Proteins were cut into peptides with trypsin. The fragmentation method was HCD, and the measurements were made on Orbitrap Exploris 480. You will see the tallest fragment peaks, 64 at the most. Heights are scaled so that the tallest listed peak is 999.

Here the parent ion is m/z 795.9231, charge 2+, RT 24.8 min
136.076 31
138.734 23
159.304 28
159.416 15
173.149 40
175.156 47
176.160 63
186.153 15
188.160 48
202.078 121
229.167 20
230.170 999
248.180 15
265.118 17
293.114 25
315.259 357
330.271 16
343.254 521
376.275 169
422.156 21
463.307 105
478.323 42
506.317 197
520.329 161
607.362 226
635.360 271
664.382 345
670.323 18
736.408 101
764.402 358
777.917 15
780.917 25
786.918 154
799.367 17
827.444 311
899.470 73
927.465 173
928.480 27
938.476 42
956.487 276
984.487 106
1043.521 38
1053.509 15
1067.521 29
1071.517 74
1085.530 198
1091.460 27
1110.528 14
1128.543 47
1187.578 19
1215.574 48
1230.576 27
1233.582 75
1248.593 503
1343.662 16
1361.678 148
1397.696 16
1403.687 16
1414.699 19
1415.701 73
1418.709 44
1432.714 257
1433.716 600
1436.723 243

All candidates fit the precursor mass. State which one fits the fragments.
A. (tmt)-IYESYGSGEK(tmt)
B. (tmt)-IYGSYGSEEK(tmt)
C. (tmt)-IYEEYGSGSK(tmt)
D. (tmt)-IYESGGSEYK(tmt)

Candidate C: (tmt)-IYEEYGSGSK(tmt). b and y ions matched in the spectrum: 8 for A, 6 for B, 18 for C and 8 for D.

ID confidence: 99%
Identified fragments: 136.076 immonium Y | 230.170 intact tag | 265.118 internal YE-CO | 293.114 internal YE | 315.259 a1 | 343.254 b1 | 376.275 y1 | 422.156 internal YEE | 463.307 y2 | 478.323 a2 | 506.317 b2 | 520.329 y3 | 607.362 y4 | 635.360 b3 | 664.382 y5 | 736.408 a4 | 764.402 b4 | 786.918 precursor-H2O++ | 827.444 y6 | 899.470 a5 | 927.465 b5 | 938.476 y7-H2O | 956.487 y7 | 984.487 b6 | 1043.521 a7 | 1053.509 b7-H2O | 1067.521 y8-H2O | 1071.517 b7 | 1085.530 y8 | 1110.528 b8-H2O | 1128.543 b8 | 1187.578 a9 | 1215.574 b9 | 1230.576 y9-H2O | 1248.593 y9